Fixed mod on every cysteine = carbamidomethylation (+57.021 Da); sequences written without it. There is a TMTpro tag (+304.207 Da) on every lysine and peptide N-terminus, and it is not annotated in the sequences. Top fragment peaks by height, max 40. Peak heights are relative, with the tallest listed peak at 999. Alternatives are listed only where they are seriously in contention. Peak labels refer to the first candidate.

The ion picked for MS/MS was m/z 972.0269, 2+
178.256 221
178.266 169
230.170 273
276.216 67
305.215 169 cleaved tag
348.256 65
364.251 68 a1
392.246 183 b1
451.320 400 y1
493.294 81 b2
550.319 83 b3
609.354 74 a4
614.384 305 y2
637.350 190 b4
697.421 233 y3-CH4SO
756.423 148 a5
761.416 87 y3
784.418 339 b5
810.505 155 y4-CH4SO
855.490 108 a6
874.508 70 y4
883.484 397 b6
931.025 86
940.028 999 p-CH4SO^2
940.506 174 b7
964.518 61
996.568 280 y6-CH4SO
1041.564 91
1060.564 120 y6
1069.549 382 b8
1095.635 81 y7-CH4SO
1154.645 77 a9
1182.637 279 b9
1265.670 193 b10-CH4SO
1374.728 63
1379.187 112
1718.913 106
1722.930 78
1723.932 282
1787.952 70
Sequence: STGSFVGELM[+15.9949]YK
Confidence in the match: firm, 99%
Calculated mass: 1942.0367 Da | Mass error: +1.3 ppm | Share of listed intensity explained: 76% | Bonds covered: 11 of 11 | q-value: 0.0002 | Taxon: Mus musculus | Measured neutral mass: 1942.039 Da

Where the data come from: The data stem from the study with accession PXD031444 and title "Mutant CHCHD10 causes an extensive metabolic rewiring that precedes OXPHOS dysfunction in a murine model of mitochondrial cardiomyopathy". Origin (species): Mus musculus. Sample conditions: material: heart. Enzyme used for proteolysis: trypsin. The mass spectrometer used was Orbitrap Fusion Lumos, with HCD as the fragmentation method.